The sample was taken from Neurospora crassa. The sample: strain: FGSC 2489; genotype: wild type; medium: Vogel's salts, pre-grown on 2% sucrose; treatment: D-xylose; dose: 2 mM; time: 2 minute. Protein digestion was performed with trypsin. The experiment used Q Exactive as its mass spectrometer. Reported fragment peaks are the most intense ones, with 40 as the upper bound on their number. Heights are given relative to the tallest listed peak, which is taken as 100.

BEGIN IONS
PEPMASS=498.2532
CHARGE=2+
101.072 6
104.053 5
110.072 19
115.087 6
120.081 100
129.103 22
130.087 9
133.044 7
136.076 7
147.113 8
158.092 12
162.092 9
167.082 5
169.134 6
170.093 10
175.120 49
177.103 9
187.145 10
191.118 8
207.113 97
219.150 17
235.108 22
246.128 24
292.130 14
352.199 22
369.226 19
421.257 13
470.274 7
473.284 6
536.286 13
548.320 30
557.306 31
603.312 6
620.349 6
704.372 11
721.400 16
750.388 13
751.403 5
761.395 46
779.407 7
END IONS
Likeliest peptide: SFGFSTPPR
Reliability: 99%
Alternatives: -
Monoisotopic mass: 994.4872 Da
Matched intensity: 59%
Protein: ATP-dependent RNA helicase has-1 (has-1, Q7S2N9)
Organism: Neurospora crassa
Assignments:
F immonium: 120.08
a2: 207.11
y1: 175.12
y7: 761.40
y5: 557.31
y3-NH3: 352.20
b2: 235.11
y3: 369.23
b3: 292.13
y1-NH3: 158.09
y6: 704.37
y4: 470.27